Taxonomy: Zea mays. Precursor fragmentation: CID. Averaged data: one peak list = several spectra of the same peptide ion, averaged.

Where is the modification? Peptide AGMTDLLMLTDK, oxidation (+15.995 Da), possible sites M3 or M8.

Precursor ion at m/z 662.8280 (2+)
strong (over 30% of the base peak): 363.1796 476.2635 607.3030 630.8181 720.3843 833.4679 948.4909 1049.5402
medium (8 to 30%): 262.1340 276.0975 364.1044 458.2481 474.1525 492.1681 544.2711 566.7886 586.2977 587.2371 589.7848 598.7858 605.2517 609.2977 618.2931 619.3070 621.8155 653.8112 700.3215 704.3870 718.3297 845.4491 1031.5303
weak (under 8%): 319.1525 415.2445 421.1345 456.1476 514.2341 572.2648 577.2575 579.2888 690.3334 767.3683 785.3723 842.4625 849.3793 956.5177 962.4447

site: M3 | peptide: AGM(ox)TDLLMLTDK. Modification at M3 explains y6 at 720.3843, y8 at 948.4909 and y9 at 1049.5402; modification at M8 does not.

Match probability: 0.99
Annotation: y2 = 262.13 | y3 = 363.18 | y4 = 476.26 | y5 = 607.30 | y6 = 720.38 | y7 = 833.47 | y8 = 948.49 | y9 = 1049.54 | y10²⁺ = 598.79 | b3 = 276.10 | b5 = 492.17 | b6 = 605.25 | b7 = 718.33 | b8 = 849.38 | b9 = 962.44 | y4-H2O = 458.25 | y9-H2O = 1031.53 | y10-CH4SO²⁺ = 566.79 | y10-H2O²⁺ = 589.78 | y11-H2O²⁺ = 618.29 | b5-H2O = 474.15 | b6-H2O = 587.24 | b7-H2O = 700.32 | b8-CH4SO = 785.37 | a6 = 577.26 | a7 = 690.33 | precursor-CH4SO²⁺ = 630.82 | precursor-H2O²⁺ = 653.81 | int(GM(ox)TD) = 421.13